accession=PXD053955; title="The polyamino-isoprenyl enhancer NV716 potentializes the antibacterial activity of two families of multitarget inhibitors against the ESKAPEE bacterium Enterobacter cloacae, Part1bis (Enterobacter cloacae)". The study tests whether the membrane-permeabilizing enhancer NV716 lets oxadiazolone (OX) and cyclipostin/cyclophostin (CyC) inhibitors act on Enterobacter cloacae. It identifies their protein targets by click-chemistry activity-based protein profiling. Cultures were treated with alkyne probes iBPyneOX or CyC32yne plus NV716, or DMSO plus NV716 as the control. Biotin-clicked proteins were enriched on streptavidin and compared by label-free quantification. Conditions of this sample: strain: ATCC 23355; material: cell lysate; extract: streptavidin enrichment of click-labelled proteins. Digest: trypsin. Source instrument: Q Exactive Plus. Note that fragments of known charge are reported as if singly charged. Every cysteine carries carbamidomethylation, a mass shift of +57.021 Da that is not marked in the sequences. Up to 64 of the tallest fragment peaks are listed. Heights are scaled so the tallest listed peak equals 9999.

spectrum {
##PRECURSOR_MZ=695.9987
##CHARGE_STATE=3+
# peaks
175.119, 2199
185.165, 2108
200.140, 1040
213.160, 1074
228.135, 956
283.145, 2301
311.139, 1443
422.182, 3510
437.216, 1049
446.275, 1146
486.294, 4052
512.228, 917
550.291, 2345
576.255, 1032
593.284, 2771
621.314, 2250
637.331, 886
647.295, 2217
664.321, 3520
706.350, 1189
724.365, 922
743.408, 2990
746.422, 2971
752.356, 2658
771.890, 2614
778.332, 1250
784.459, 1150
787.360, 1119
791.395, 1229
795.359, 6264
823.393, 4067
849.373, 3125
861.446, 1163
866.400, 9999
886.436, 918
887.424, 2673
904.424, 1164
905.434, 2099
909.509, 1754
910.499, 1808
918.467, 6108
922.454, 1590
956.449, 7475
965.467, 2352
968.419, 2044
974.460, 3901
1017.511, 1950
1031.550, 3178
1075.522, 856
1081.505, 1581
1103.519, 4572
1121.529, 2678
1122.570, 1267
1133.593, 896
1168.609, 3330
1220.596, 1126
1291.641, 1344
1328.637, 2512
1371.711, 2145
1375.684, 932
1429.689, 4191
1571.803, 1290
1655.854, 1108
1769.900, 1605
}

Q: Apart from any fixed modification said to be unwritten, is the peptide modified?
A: Yes, this peptide carries carbamylation on K15.

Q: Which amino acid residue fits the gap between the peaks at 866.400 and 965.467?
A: A gap of 99.067 fits valine (V), residue mass 99.068.

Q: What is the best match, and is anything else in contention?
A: IAHDISSYSFVAMAK[Carbamyl]SCR
Confidence: fairly high, 90%

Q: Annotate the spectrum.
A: 175.119 is y1, 422.182 is y3, 437.216 is b4, 576.255 is y4-NH3, 593.284 is y4, 637.331 is b6, 647.295 is y5-NH3, 664.321 is y5, 706.350 is b7-H2O, 724.365 is b7, 778.332 is y6-NH3, 795.359 is y6, 849.373 is y7-NH3, 866.400 is y7, 887.424 is b8, 956.449 is b17^2+, 965.467 is y8, 974.460 is b9, 1103.519 is b10-H2O, 1121.529 is b10, 1220.596 is b11, 1291.641 is b12

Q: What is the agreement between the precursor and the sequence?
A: We calculate m/z 695.9997, so the error is -1.4 ppm.